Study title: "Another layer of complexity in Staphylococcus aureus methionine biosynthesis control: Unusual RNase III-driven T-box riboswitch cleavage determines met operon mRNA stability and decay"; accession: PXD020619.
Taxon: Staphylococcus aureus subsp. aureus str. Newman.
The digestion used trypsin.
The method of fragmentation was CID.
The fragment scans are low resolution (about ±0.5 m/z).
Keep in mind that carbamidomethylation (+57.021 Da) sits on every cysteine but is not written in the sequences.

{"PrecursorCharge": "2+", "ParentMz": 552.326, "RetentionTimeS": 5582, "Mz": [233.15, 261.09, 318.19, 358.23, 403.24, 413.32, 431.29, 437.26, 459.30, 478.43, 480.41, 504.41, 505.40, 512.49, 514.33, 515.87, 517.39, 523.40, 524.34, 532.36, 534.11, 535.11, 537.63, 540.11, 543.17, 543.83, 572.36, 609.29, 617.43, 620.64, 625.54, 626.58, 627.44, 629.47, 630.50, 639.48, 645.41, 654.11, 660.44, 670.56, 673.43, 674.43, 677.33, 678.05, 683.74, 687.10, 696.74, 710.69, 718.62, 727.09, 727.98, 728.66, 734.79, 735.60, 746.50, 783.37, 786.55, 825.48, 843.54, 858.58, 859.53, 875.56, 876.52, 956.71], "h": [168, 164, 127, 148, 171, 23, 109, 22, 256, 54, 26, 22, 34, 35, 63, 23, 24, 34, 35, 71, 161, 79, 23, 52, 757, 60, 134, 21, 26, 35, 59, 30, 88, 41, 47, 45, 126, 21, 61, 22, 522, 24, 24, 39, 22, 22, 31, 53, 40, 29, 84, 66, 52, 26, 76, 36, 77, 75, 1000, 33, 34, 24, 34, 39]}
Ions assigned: a2 at 233.15 | y2 or b2 at 261.09 | b3 at 318.19 | y3 at 358.23 | a4 at 403.24 | b4-H2O at 413.32 | b4 at 431.29 | y4 at 459.30 | b5-H2O at 514.33 | b5 at 532.36 | p-H2O++ at 543.17 | y5 at 572.36 | a6 at 617.43 | b6-H2O at 627.44 | b6 at 645.41 | y6 at 673.43 | y6 M+1 at 674.43 | b7 at 746.50 | y7 at 786.55 | y8 at 843.54 | y9 at 956.71
Sequence: FLGLTLTPNK (99%)
Mods: none | Chemical formula: C52H86N12O14 | Backbone bonds with an ion: 7 of 9 | Protein's organism: Staphylococcus aureus | Neutral mass: 1102.637 Da | Order not fixed by the main ion series: P8-K10